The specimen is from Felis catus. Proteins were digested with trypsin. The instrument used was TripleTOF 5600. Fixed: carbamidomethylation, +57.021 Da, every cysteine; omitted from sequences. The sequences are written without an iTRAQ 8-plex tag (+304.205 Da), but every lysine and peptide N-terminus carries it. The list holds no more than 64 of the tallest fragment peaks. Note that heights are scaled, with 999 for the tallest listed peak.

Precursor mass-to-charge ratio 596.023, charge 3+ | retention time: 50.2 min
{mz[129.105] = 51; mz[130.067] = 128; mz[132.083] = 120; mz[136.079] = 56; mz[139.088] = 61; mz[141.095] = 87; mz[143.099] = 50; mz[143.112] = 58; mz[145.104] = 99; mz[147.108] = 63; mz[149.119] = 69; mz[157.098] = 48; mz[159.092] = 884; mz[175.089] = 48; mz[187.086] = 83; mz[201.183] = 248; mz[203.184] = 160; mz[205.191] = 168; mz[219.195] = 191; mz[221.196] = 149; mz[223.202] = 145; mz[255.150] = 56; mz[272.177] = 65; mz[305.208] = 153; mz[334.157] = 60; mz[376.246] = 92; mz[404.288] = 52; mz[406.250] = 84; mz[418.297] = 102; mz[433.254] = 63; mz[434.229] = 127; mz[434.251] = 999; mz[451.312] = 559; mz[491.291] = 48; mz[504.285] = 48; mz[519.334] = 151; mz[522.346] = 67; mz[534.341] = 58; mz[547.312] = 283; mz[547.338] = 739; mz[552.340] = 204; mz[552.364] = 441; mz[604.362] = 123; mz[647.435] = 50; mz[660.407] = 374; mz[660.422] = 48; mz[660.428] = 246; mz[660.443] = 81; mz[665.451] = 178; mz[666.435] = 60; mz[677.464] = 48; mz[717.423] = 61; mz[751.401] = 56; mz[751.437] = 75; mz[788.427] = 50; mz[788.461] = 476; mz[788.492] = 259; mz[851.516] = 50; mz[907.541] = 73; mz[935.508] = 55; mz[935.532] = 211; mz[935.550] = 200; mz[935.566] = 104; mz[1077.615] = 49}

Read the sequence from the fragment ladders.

From precursor m/z 596.023 and charge 3+, the neutral mass comes to 1785.047 Da.

y ions in order from the C-terminus, measured from water plus a proton (19.018):
y1 451.312: +432.294 = K(+304.21)
y2 552.364: +101.052 = T
y3 665.451: +113.087 = L/I
y4 851.516: +186.065 = W
Gap from the last y ion to MH+: 934.54 = a gap, left open

b series from the N-terminal end, starting value H+ (1.007):
b1 434.251: +433.244 = E with the terminal +304.21
b2 547.338: +113.087 = L/I
b3 660.422: +113.084 = L/I
b4 788.492: +128.070 = Q
b5 935.550: +147.058 = F

The match is EIIQFWLTK (calculated mass 1785.065 Da). The masses do not tell L from I, so that choice is not read from the ladders.

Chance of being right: 99%
Matched peaks: 159.09 = W immonium; 334.16 = internal FW; 434.25 = b1; 451.31 = y1; 491.29 = y5-NH3++; 547.34 = b2; 552.36 = y2; 647.44 = y3-H2O; 660.42 = b3; 665.45 = y3; 788.49 = b4; 851.52 = y4; 935.55 = b5